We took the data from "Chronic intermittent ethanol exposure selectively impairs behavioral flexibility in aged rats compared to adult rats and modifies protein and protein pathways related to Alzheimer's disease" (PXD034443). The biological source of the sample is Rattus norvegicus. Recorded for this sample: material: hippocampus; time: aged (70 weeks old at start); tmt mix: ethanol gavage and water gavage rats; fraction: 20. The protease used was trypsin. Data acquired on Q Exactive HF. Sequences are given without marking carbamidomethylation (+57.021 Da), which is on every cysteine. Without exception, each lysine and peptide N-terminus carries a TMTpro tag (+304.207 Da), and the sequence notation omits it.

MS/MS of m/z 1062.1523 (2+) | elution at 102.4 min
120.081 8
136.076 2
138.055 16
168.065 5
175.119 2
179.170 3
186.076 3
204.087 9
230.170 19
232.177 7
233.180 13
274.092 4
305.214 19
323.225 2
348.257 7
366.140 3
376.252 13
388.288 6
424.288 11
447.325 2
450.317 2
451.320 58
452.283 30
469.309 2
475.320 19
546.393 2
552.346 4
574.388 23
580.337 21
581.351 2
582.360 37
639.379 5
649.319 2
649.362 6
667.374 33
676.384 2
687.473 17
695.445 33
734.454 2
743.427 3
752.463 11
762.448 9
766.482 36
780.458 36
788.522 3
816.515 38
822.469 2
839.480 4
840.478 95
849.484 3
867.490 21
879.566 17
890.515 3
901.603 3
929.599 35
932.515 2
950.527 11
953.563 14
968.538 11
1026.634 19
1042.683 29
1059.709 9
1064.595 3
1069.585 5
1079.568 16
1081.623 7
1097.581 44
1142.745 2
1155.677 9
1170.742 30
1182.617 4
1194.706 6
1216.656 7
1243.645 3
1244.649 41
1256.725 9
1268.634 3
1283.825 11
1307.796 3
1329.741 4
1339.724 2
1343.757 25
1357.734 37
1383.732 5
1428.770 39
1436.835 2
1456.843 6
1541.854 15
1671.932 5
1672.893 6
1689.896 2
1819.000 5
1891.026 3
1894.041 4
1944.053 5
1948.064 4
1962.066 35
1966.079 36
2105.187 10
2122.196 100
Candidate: AVVLELLQIPYEK, almost certain, 99%
Modified residues: only the fixed ones
Theoretical neutral mass: 2122.2899 Da
Error: +0.1 ppm
Intensity explained: 32%
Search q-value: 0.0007
From protein: Inositol 1,4,5-trisphosphate-gated calcium channel ITPR1 (Itpr1, P29994)
Taxon: Rattus norvegicus
Neutral mass: 2122.290 Da
Order not fixed by the main ion series: Y11-E12
Ions assigned: 451.320 y1, 743.427 y3, 840.478 y4, 953.563 y5, 1081.623 y6, 1194.706 y7, 1307.796 y8, 1436.835 y9, 376.252 b1, 475.320 b2, 574.388 b3, 687.473 b4, 816.515 b5, 929.599 b6, 1042.683 b7, 1170.742 b8, 1283.825 b9, 822.469 y4-H2O, 1064.595 y6-NH3, 348.257 a1, 447.325 a2, 546.393 a3, 788.522 a5, 901.603 a6, 1142.745 a8, 136.076 Imm-Y, 305.214 intact tag